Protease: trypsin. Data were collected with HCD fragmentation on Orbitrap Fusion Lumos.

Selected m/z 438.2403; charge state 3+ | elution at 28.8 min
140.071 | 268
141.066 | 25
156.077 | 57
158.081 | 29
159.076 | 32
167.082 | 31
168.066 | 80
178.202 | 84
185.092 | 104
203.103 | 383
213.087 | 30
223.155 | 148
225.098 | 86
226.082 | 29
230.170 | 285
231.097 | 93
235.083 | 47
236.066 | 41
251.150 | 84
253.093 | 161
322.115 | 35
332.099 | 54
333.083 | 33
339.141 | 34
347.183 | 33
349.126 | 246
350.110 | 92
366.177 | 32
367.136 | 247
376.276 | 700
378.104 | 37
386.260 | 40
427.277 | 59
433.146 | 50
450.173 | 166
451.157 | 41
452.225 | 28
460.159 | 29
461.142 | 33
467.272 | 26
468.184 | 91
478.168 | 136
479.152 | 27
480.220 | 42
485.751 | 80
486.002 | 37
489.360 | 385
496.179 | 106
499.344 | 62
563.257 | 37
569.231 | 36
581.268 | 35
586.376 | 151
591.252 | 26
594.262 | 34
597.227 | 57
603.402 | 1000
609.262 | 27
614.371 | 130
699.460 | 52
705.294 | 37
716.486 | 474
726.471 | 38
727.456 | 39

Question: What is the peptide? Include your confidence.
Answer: TENDHINLK[+229.1629] (0.99)

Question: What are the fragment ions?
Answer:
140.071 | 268 [n/a]
141.066 | 25 [n/a]
156.077 | 57 [n/a]
158.081 | 29 [n/a]
159.076 | 32 [n/a]
167.082 | 31 [n/a]
168.066 | 80 [n/a]
178.202 | 84 [n/a]
185.092 | 104 [n/a]
203.103 | 383 [a2]
213.087 | 30 [b2-18]
223.155 | 148 [int(HI-28)]
225.098 | 86 [int(DH-28)]
226.082 | 29 [n/a]
230.170 | 285 [tag ion]
231.097 | 93 [b2]
235.083 | 47 [n/a]
236.066 | 41 [n/a]
251.150 | 84 [int(HI)]
253.093 | 161 [int(DH)]
322.115 | 35 [n/a]
332.099 | 54 [n/a]
333.083 | 33 [n/a]
339.141 | 34 [n/a]
347.183 | 33 [n/a]
349.126 | 246 [n/a]
350.110 | 92 [n/a]
366.177 | 32 [int(DHI)]
367.136 | 247 [int(NDH)]
376.276 | 700 [y1]
378.104 | 37 [n/a]
386.260 | 40 [n/a]
427.277 | 59 [y5^2]
433.146 | 50 [n/a]
450.173 | 166 [n/a]
451.157 | 41 [n/a]
452.225 | 28 [n/a]
460.159 | 29 [n/a]
461.142 | 33 [n/a]
467.272 | 26 [n/a]
468.184 | 91 [n/a]
478.168 | 136 [n/a]
479.152 | 27 [n/a]
480.220 | 42 [int(NDHI)]
485.751 | 80 [n/a]
486.002 | 37 [n/a]
489.360 | 385 [y2]
496.179 | 106 [int(ENDH)]
499.344 | 62 [n/a]
563.257 | 37 [n/a]
569.231 | 36 [a5]
581.268 | 35 [n/a]
586.376 | 151 [y3-17]
591.252 | 26 [n/a]
594.262 | 34 [n/a]
597.227 | 57 [b5]
603.402 | 1000 [y3]
609.262 | 27 [n/a]
614.371 | 130 [n/a]
699.460 | 52 [y4-17]
705.294 | 37 [n/a]
716.486 | 474 [y4]
726.471 | 38 [n/a]
727.456 | 39 [n/a]

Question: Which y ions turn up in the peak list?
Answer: y1, y2, y3, y4 and y5.

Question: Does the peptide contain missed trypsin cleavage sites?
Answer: No.